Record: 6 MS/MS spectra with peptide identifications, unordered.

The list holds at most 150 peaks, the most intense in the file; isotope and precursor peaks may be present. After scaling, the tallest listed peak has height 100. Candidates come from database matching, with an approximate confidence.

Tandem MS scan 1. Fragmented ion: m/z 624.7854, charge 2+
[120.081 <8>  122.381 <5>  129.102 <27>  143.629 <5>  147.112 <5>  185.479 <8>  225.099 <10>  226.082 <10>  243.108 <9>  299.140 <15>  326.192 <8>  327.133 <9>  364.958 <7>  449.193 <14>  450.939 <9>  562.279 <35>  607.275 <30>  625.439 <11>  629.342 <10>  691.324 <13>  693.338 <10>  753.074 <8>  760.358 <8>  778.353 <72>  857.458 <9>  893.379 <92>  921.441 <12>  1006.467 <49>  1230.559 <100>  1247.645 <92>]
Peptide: QNLDSELC(+57.02)NR (near certain, 99%)
Labelled peaks: {"225.099": "b2-H2O", "226.082": "b2-NH3", "243.108": "b2", "449.193": "y3", "562.279": "y4", "691.324": "y5", "778.353": "y6", "893.379": "y7", "1006.467": "y8"}

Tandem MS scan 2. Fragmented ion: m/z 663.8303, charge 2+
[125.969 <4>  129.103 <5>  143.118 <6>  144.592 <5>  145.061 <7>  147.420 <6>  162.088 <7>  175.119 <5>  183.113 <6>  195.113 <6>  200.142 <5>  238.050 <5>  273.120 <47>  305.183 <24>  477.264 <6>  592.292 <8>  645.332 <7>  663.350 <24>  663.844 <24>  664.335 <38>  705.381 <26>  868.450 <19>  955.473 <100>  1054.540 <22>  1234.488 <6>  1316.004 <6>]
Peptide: SGQVSYLDTATGK (near certain, 99%)
Labelled peaks: {"129.103": "y1-H2O", "145.061": "b2", "273.120": "b3", "305.183": "y3", "477.264": "y5", "592.292": "y6", "705.381": "y7", "868.450": "y8", "955.473": "y9", "1054.540": "y10"}

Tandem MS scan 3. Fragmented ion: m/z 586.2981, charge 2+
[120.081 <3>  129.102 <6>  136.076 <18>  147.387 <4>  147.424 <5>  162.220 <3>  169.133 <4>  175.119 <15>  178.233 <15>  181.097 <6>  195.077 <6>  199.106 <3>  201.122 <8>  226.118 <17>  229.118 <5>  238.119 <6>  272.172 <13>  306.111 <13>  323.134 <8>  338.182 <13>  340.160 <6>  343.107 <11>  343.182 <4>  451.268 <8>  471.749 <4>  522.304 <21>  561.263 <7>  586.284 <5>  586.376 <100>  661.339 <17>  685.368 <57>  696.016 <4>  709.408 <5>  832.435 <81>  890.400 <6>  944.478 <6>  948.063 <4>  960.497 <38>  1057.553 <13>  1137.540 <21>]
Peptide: NPQFYAIYR (near certain, 99%)
Labelled peaks: {"120.081": "Imm-F", "136.076": "Imm-Y", "175.119": "y1", "195.077": "b2-NH3", "226.118": "PQ internal", "323.134": "b3-NH3", "338.182": "y2", "340.160": "b3", "343.182": "y5++", "451.268": "y3", "522.304": "y4", "685.368": "y5", "832.435": "y6", "960.497": "y7", "1057.553": "y8"}

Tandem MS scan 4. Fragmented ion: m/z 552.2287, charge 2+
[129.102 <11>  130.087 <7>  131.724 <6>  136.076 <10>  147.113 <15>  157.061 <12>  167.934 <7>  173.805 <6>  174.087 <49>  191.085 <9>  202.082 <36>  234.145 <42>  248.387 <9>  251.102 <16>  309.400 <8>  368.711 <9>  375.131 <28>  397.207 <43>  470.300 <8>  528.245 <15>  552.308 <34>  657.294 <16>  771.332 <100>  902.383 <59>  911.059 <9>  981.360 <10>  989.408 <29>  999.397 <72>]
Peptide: NSMNEMYSK (near certain, 99%)
Labelled peaks: {"129.102": "y1-H2O", "130.087": "y1-NH3", "136.076": "Imm-Y", "147.113": "y1", "174.087": "a2", "202.082": "b2", "234.145": "y2", "251.102": "YS internal", "375.131": "MNE internal", "397.207": "y3", "528.245": "y4", "657.294": "y5", "771.332": "y6", "902.383": "y7", "989.408": "y8"}

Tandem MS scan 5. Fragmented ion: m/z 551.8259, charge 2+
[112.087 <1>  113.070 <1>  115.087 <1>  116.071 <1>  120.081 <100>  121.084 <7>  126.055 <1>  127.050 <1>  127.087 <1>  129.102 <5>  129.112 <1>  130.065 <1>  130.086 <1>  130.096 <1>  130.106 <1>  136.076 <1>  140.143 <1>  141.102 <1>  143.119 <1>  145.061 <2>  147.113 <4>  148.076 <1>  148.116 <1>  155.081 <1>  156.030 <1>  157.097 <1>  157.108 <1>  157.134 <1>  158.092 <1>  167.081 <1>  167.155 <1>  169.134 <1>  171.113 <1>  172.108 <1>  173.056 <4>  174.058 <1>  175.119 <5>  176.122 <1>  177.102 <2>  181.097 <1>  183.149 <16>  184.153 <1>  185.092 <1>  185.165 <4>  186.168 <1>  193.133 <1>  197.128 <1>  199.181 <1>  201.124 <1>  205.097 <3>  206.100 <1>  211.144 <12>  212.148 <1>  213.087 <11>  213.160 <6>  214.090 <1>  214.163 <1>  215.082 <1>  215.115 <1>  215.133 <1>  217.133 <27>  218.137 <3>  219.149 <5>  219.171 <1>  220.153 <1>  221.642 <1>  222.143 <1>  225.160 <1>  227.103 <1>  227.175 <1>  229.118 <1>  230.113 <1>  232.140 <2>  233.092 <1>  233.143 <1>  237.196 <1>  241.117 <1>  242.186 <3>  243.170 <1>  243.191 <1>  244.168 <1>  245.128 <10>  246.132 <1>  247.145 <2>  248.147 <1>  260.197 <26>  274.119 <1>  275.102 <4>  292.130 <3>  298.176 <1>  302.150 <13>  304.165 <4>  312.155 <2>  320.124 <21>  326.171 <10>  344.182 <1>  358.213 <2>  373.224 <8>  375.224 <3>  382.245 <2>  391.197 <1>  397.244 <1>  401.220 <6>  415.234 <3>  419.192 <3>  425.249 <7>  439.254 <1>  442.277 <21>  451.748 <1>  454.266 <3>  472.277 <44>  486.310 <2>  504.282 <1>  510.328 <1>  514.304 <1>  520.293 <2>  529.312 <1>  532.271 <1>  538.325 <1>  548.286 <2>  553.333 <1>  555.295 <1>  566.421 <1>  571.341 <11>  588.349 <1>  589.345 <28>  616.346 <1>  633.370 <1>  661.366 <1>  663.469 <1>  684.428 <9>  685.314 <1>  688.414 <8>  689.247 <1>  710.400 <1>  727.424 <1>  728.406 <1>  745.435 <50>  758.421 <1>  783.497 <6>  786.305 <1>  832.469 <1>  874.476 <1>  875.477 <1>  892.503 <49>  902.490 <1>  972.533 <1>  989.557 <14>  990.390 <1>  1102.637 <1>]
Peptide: LPFGVFPIGR (near certain, 99%)
Labelled peaks: {"112.087": "Imm-R-NH3", "120.081": "Imm-F", "121.084": "Imm-F M+1", "129.102": "GV-CO internal", "129.112": "Imm-R", "143.119": "IG-CO internal", "157.097": "GV internal", "157.108": "y1-H2O", "158.092": "y1-NH3", "171.113": "IG internal", "175.119": "y1", "176.122": "y1 M+1", "177.102": "FG-CO internal", "183.149": "a2", "184.153": "a2 M+1", "193.133": "b2-H2O", "205.097": "FG internal", "206.100": "FG internal M+1", "211.144": "b2", "212.148": "b2 M+1", "215.115": "y2-NH3", "217.133": "PF-CO internal", "218.137": "PF-CO internal M+1", "219.149": "VF-CO internal", "220.153": "VF-CO internal M+1", "232.140": "y2", "233.143": "y2 M+1", "245.128": "PF internal", "246.132": "PF internal M+1", "247.145": "VF internal", "248.147": "VF internal M+1", "302.150": "PFG internal", "304.165": "FGV internal", "358.213": "b3", "373.224": "y7++", "401.220": "PFGV internal", "415.234": "b4", "425.249": "y4-NH3", "442.277": "y4", "486.310": "a5", "514.304": "b5", "548.286": "PFGVF internal", "589.345": "y5", "661.366": "b6", "688.414": "y6", "728.406": "y7-NH3", "745.435": "y7", "758.421": "b7", "875.477": "y8-NH3", "892.503": "y8", "972.533": "y9-NH3", "989.557": "y9", "1102.637": "parent"}

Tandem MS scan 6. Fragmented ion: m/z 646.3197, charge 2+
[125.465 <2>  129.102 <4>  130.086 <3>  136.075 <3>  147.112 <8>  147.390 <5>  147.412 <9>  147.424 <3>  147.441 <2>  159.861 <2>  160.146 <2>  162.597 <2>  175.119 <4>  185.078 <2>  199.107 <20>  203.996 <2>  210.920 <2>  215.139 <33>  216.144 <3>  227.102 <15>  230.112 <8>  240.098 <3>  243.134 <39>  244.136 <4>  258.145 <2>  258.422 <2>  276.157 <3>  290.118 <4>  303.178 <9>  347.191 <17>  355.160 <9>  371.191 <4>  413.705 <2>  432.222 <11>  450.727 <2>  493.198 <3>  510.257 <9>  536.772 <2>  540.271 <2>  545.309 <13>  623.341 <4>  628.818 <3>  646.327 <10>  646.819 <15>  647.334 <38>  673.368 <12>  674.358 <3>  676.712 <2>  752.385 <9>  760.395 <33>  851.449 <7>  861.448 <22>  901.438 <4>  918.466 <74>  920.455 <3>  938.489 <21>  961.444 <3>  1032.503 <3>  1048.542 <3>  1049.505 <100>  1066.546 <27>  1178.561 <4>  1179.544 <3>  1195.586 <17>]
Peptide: LEMGTSQIEQR (near certain, 99%)
Labelled peaks: {"175.119": "y1", "215.139": "a2", "216.144": "a2 M+1", "243.134": "b2", "244.136": "b2 M+1", "290.118": "MGT internal", "303.178": "y2", "371.191": "QIE internal", "432.222": "y3", "450.727": "y8-H2O++", "545.309": "y4", "673.368": "y5", "760.395": "y6", "861.448": "y7", "901.438": "y8-NH3", "918.466": "y8", "1049.505": "y9", "1178.561": "y10"}

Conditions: Species in the dataset: Spodoptera frugiperda and Trichoplusia ni. The proteins were cleaved with trypsin. Multiply charged fragments may be listed at their singly charged m/z, since the data were charge-deconvoluted.